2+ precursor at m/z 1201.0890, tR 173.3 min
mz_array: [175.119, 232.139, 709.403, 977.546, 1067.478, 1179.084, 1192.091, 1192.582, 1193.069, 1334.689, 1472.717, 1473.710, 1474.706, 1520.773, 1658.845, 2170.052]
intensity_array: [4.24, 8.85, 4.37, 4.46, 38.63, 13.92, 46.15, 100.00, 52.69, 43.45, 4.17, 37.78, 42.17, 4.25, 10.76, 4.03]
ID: HTTQRQEADEVEILSGVFEGR
Probability: 90%
Modified residues: none; Monoisotopic mass: 2400.1670 Da; Intensity explained: 61%; From protein: Chorismate synthase (aroC, Q88LU7); Order taken from the database: H1-E7, A8-D9, E10-E12, I13-E19
Matched peaks:
m/z 175.12: y1
m/z 232.14: y2
m/z 977.55: y9
m/z 1334.69: y12
m/z 1520.77: y14
m/z 1067.48: b9
m/z 2170.05: b19
m/z 1192.09: precursor-H2O++
m/z 1192.58: precursor-NH3++

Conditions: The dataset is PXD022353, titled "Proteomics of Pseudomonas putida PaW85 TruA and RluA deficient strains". Sample from Pseudomonas putida KT2440. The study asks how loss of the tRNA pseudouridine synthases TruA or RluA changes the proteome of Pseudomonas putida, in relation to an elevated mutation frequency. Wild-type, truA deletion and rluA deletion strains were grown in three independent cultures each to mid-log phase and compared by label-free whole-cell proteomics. Sample conditions: strain: PaW85 (KT2440 isogenic); material: whole cells; genotype: rluA deletion; medium: M9 glucose + casamino acids; time: mid-log phase. Proteins were proteolysed with trypsin. Recorded on LTQ Orbitrap XL.